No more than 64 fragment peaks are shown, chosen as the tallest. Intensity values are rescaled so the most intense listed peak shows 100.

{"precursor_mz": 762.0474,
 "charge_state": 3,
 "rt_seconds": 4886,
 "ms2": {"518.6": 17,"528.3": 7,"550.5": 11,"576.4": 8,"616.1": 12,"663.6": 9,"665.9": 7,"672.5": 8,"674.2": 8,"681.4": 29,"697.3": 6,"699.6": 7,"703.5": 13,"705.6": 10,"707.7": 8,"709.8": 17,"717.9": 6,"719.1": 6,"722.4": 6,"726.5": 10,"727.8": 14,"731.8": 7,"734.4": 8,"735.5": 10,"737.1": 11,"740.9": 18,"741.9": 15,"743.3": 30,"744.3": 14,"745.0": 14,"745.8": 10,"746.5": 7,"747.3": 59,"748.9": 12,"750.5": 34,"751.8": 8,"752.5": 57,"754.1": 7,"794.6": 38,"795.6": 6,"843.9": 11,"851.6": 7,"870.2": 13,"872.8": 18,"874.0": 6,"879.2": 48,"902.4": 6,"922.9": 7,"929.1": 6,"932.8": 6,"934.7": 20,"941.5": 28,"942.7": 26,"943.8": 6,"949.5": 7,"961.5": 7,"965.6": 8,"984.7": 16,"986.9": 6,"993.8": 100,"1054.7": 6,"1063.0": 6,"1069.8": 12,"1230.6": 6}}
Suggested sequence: LK(cam)TQPTDEEMLFIYSHFK
Assignment confidence: 0.45
Lower-ranked matches: (cam)-LKTQPTDEEMLFIYSHFK 0.25
Same sequence; the site is what is uncertain.
Precursor neutral mass: 2283.120 Da
Interpreted peaks (top candidate): 518.6 is y4; 681.4 is y5 +Y; 794.6 is y6 +I; 941.5 is y7 +F; 1054.7 is y8 +L; 722.4 is y11^2 +EEM; 879.2 is y14^2 +PTD; 993.8 is y16^2 +TQ; 528.3 is b4; 726.5 is b6 +PT; 550.5 is b9^2 +DEE; 1230.6 is b10 +M; 616.1 is b10^2; 672.5 is b11^2 +L; 1069.8 is b17^2; 984.7 is y16-18^2; 737.1 is b12-18^2; 795.6 is y6 13C

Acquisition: Sample origin: Mus musculus. Protein cleavage by trypsin. The peptide ions were fragmented by CID; the mass spectrometer was LTQ Orbitrap Elite. MS2 resolution: low (0.5 m/z tolerance).